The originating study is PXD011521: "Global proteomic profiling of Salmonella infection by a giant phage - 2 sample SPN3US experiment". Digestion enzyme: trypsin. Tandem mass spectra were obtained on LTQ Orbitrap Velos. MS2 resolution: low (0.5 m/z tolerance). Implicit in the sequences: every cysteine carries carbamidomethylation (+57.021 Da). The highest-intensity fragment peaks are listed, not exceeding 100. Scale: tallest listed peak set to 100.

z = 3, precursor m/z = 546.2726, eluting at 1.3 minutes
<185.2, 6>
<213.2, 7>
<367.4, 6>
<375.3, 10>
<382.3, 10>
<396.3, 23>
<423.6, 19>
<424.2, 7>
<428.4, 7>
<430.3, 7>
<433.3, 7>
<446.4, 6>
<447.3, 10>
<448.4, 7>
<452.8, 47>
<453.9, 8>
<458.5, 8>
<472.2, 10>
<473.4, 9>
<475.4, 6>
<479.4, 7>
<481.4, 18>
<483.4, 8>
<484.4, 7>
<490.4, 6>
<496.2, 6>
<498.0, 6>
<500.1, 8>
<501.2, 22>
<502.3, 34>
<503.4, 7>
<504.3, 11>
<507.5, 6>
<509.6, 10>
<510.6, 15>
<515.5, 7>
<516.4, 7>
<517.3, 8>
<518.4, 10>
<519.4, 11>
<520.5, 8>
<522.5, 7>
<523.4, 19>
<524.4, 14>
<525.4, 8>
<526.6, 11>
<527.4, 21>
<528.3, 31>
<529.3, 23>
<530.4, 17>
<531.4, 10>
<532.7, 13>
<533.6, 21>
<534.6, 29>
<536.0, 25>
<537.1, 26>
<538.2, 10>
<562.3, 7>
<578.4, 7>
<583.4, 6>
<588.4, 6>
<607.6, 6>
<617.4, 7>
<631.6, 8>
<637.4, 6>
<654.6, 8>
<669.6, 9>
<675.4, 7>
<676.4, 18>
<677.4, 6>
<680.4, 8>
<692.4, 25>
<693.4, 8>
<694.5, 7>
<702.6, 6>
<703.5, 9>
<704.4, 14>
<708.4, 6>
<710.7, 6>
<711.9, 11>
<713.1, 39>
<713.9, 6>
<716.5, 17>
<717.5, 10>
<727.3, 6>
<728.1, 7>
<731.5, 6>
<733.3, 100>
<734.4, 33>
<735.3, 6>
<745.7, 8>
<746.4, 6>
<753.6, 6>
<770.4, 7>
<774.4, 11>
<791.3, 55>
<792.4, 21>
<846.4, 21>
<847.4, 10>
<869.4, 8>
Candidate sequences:
- VLYAMNVLGNDWNK | 99%
Molecular formula: C74H113N19O21S
Precursor mass error: -7.3 ppm
Observed mass: 1635.796 Da
Labelled peaks:
- a2, 185.2
- b2, 213.2
- b7 2+, 396.3
- y3 or b4, 447.3
- b8 2+, 452.8
- b9 2+, 481.4
- y4, 562.3
- b5, 578.4
- y5, 676.4
- y5 13C, 677.4
- b6, 692.4
- b6 13C, 693.4
- y12 2+, 713.1
- y6, 733.3
- y6 13C, 734.4
- b7, 791.3
- b7 13C, 792.4
- y7, 846.4
- y7 13C, 847.4